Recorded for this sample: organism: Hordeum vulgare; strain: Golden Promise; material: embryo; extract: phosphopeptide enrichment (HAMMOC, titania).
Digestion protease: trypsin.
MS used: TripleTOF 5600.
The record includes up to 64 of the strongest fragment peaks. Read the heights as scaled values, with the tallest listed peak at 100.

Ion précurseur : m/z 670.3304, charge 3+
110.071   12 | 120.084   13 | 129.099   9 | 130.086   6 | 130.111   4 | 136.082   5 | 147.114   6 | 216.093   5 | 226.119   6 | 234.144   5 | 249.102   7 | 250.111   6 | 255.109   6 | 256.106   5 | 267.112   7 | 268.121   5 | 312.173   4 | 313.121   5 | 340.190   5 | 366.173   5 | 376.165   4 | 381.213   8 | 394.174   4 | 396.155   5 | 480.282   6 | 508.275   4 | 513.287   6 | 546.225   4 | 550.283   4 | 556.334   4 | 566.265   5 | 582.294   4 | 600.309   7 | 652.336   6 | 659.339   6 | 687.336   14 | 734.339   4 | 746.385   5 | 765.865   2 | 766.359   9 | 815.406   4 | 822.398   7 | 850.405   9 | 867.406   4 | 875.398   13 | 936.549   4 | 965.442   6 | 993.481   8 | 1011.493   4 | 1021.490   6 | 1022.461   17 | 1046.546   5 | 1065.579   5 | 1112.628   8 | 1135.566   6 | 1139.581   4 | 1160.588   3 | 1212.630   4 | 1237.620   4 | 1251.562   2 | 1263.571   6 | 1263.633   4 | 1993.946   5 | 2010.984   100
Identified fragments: y1 (147.114) | y2 (234.144) | y3 (381.213) | y4 (480.282) | y6 (746.385) | b4 (513.287) | b5 (600.309) | b6 (687.336) | b7 (850.405) | b9 (1021.490) | b11 (1263.571) | y1-NH3 (130.086) | b2-NH3 (255.109) | b5-H2O (582.294) | a9 (993.481) | imm(H) (110.071)
Call: DRLQSSYNGLEHEVFSK - confident
PTMs: none; Mass error: +2.2 ppm; Explained intensity: 24%; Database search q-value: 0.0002; Precursor neutral mass: 2007.969 Da; Order not fixed by the main ion series: D1-Q4, N8-G9, L10-E11, H12-E13